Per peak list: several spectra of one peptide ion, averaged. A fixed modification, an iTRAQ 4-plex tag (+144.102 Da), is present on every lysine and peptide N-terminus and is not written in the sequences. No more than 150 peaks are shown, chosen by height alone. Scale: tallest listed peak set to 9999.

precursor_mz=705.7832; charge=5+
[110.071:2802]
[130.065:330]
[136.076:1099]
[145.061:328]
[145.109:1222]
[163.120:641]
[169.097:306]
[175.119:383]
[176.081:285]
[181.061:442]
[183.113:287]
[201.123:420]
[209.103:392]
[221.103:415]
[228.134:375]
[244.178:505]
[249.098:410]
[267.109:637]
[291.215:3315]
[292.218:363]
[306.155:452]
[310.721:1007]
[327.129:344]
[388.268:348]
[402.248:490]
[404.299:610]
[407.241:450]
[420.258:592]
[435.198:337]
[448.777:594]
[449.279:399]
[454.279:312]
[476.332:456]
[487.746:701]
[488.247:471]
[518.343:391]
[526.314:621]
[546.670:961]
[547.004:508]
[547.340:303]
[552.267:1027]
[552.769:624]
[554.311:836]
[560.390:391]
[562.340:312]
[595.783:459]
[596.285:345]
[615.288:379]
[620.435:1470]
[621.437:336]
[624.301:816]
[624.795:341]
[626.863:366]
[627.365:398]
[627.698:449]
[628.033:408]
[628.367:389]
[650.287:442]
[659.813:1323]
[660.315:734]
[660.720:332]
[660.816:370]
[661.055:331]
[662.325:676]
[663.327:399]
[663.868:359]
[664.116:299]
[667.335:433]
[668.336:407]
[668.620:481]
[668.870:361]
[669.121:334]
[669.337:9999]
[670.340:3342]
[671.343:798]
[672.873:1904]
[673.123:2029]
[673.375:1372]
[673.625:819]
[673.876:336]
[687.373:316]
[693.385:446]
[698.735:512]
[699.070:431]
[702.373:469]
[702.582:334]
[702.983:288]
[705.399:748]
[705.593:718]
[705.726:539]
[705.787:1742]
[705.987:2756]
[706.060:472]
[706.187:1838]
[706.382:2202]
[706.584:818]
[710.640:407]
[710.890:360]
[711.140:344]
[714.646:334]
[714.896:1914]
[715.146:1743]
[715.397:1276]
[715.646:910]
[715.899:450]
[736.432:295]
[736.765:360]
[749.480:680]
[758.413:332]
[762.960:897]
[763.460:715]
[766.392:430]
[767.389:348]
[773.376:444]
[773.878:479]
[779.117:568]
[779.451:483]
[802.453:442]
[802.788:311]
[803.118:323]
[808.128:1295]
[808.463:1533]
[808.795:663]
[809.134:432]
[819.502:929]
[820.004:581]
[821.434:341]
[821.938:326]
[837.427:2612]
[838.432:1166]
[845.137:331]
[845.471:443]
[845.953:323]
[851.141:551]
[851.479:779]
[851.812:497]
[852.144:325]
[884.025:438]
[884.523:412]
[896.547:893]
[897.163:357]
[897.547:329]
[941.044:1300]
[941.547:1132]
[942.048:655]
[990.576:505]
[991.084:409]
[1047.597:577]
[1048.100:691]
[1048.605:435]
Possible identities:
* VYFDPAHESGAINVNEIKENIFEGKK	0.99
Modifications: only the fixed ones
Elemental formula: C149[13C]12H250N38[15N]4O46
Intensity explained: 70%
Cleavages seen: 23 of 25
Protein match: Endoplasmic reticulum-resident calcium binding protein (ERC, Q8IIR7)
Species: Plasmodium falciparum
Stretches of unproven order: N20-I21, G24-K25
Fragment ions: b4 = 669.337, b4 13C = 670.340, y1 = 291.215, immonium H = 110.071, parent^5 13C = 705.987, b6 = 837.427, parent^5 13C3 = 706.382, parent^5 13C2 = 706.187, parent^5 = 705.787, y18+++ 13C = 808.463, y3 = 620.435, b11++ = 659.813, y12++ = 941.044, y18+++ = 808.128, cleaved tag = 145.109, b6 13C = 838.432, y12++ 13C = 941.547, immonium Y = 136.076, b8++ = 552.267, y3++ = 310.721, y10+++ = 546.670, y10++ = 819.502, y9++ = 762.960, y5 = 896.547, b3 = 554.311, b10++ = 624.301, b4 13C2 = 671.343, y19+++ 13C = 851.479, b11++ 13C = 660.315, y9++ 13C = 763.460, b7++ = 487.746, y14++ 13C = 1048.100, y4 = 749.480, y18+++ 13C2 = 808.795, y12++ 13C2 = 942.048, internal HE = 267.109, b8++ 13C = 552.769, a3 = 526.314, y5++ = 448.777, y10++ 13C = 820.004, y14++ = 1047.597, y17+++ = 779.117, y19+++ = 851.141, y14+++ = 698.735, y10+++ 13C = 547.004, b1 = 244.178, y13++ = 990.576, y19+++ 13C2 = 851.812, internal KE = 402.248, y17+++ 13C = 779.451, b13++ 13C = 773.878, b7++ 13C = 488.247, parent-NH3^5 = 702.373, b9++ = 595.783, internal PAH = 306.155, b2 = 407.241, b13++ = 773.376, y11++ = 884.025, y14++ 13C2 = 1048.605, y18+++ 13C3 = 809.134, y14+++ 13C = 699.070, b5 = 766.392, y11++ 13C = 884.523, internal HE-H2O = 249.098, y13++ 13C = 991.084, y5++ 13C = 449.279, y8++ 13C = 627.365, internal AH = 209.103, b10-H2O++ = 615.288, internal IN = 228.134, b11++ 13C2 = 660.816, y8++ = 626.863, y1 13C = 292.218, y15+++ 13C = 736.765, b5 13C = 767.389, b9++ 13C = 596.285, b10++ 13C = 624.795, internal PAHE = 435.198, y3 13C = 621.437, parent-NH3^5 13C = 702.582, y13+++ = 660.720, y13+++ 13C = 661.055, y5 13C = 897.547, internal SG = 145.061, y19+++ 13C3 = 852.144, y7++ = 562.340, internal PA = 169.097, y10+++ 13C2 = 547.340, y15+++ = 736.432

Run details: Organism: Plasmodium falciparum. Tandem mass spectra were obtained by HCD.